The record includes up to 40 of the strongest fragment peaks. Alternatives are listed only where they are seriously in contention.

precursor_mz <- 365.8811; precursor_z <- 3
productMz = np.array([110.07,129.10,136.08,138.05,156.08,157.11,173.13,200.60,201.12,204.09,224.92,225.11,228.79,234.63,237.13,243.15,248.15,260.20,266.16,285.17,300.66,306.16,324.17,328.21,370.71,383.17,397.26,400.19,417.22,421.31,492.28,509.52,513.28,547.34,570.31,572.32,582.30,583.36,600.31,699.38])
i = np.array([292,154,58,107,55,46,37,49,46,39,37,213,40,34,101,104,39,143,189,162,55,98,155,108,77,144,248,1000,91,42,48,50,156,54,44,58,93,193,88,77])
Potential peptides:
1. RQDISVHKL, probability 0.99
PTMs: none; Monoisotopic mass: 1094.6196 Da; Mass error: +1.7 ppm; Share of listed intensity explained: 70%; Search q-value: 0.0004; From protein: U3 small nucleolar ribonucleoprotein protein MPP10 (MPHOSPH10, O00566); Residues: 671-679
What each peak is:
| m/z | ion |
|---|---|
| 110.07 | immonium H |
| 173.13 | int(IS-CO) |
| 200.60 | b3++ |
| 201.12 | int(IS) |
| 237.13 | int(VH) |
| 260.20 | y2+ |
| 266.16 | int(HK) |
| 285.17 | b2+ |
| 300.66 | b5++ |
| 306.16 | int(SVH-H2O) |
| 324.17 | int(SVH) |
| 383.17 | b3-NH3+ |
| 397.26 | y3+ |
| 400.19 | b3+ |
| 513.28 | b4+ |
| 572.32 | a5+ |
| 582.30 | b5-H2O+ |
| 583.36 | y5+ |
| 600.31 | b5+ |
| 699.38 | b6+ |

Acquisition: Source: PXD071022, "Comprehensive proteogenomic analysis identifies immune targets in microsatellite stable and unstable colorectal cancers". Species: Homo sapiens. Conditions of this sample: material: primary tumor tissue (colon); clinical group: mucinous adenocarcinoma; extract: HLA class I peptides (W6/32 immunoprecipitation). Sample preparation did not include digestion with a protease. Tandem mass spectra were obtained on Orbitrap Ascend.